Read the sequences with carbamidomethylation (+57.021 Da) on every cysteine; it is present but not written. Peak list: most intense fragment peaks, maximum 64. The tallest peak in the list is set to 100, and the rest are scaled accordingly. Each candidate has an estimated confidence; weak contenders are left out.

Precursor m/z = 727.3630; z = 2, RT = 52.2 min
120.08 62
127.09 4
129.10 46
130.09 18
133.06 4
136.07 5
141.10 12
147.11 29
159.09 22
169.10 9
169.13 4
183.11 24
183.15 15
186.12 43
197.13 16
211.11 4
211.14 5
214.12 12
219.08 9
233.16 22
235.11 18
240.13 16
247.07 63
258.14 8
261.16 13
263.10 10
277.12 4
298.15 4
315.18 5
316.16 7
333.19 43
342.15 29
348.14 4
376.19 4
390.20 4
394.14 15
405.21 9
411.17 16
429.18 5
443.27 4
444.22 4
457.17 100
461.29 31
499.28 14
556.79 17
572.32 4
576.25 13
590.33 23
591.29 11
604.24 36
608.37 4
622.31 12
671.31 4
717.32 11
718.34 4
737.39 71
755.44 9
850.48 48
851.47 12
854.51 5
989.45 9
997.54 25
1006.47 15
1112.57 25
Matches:
1. (-17.03)-QVMDFLFEKWK - firm
Chemical formula: C71H100N14O17S
Calculated mass: 1452.7112 Da
Error: +0.2 ppm
Cleavages seen: 9 of 10
Protein match: Glucagon receptor (GCGR, P47871)
Position in protein: 27-37
Protein's organism: Homo sapiens
Order not fixed by the main ion series: Q1-V2
Ions assigned:
120.08: imm. F
129.10: y1-H2O
130.09: y1-NH3
147.11: y1
159.09: imm. W
183.11: a2
211.11: b2
219.08: int(MD-CO)
233.16: int(FL-CO)
235.11: int(DF-CO)
240.13: int(EK-H2O)
247.07: int(MD)
258.14: int(EK)
261.16: int(FL)
263.10: int(DF)
277.12: int(FE)
315.18: y2-H2O
316.16: y2-NH3
333.19: y2
342.15: b3
376.19: int(DFL)
390.20: int(LFE)
394.14: int(MDF)
405.21: int(FEK)
429.18: a4
443.27: y3-H2O
457.17: b4
461.29: y3
499.28: y7 2+
556.79: y8 2+
572.32: y4-H2O
576.25: a5
590.33: y4
591.29: int(FEKW)
604.24: b5
622.31: y9 2+
717.32: b6
737.39: y5
850.48: y6
997.54: y7
1112.57: y8

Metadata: The specimen is from Homo sapiens. Experimental condition: material: urine; clinical group: healthy; extract: protein fraction (ultrafiltration retentate, digested); fraction: fraction 6; method: LC-MS/MS, Q Exactive. For these spectra the fragmentation method was HCD.